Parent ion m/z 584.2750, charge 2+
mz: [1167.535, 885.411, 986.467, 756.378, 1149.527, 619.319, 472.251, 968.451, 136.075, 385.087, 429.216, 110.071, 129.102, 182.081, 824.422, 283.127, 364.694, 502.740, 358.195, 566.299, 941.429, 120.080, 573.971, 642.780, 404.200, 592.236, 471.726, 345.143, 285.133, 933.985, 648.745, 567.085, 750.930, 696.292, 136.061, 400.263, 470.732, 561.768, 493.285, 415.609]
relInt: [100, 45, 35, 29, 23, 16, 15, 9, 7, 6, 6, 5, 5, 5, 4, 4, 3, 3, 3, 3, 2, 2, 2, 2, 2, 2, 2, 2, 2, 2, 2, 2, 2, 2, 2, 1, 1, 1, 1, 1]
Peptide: RISDFHETY
Reliability: firm, 99%
Formula: C52H74N14O17
Monoisotopic mass: 1166.5356 Da
Bonds covered: 5 of 8
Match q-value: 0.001
From protein: BCL-6 corepressor (BCOR, Q6W2J9)
Protein positions: 861-869
Taxon: Homo sapiens
Residues the ladder does not order: R1-D4
Peak assignments:
1167.535 p
885.411 b7
986.467 b8
756.378 b6
619.319 b5
472.251 b4
968.451 b8-H2O
136.075 imm. Y
110.071 imm. H
182.081 y1
283.127 y2
120.080 imm. F
285.133 internal FH
696.292 y5

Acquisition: In terms of species, the sample is from Homo sapiens. MHC-I associated peptides dried, solubilized in 5% ACN/4% formic acid, separated on 25 cm Aurora C18 column with 106-min gradient on Vanquish Neo UHPLC; Orbitrap Ascend, DDA with HCD 27%. The sample: strain: CAMA-1; material: cell line; health: breast adenocarcinoma (HR+); treatment: abemaciclib. Sample preparation did not include digestion with a protease. Instrument | LTQ FT.